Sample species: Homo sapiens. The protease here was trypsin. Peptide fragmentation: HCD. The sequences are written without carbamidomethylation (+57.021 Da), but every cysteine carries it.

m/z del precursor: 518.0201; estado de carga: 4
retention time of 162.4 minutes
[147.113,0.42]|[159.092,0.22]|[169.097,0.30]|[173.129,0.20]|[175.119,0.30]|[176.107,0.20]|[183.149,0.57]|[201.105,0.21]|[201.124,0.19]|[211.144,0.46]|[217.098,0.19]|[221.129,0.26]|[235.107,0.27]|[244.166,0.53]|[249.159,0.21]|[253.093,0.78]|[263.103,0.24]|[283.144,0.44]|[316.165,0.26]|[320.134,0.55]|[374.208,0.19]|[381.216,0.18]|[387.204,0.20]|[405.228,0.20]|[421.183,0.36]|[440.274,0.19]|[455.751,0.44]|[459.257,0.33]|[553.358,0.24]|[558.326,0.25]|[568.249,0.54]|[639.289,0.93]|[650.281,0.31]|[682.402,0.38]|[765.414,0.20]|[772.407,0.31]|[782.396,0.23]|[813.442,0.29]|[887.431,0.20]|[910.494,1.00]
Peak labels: y7+ (910.494) | b6+ (639.289) | b2+ (253.093) | int(PL-CO) (183.149) | b5+ (568.249) | int(PL) (211.144) | y7++ (455.751) | y1+ (147.113) | y5+ (682.402) | b4+ (421.183) | int(PA) (169.097) | y6+ (813.442) | int(PAF) (316.165) | y4+ (553.358) | int(PAFA) (387.204) | y3+ (440.274) | int(PLY) (374.208)
First choice: DHPAFAPLYFPMELHRK
Chance of being right: 0.90
Mods: none
Chemical formula: C98H141N25O23S
Bond coverage: 10 of 16
Protein match: Heme oxygenase 2 (HMOX2, P30519)
Protein's organism: Homo sapiens
Residues whose order the peaks leave open: D1-H2, P3-A4, P7-F10, H15-R16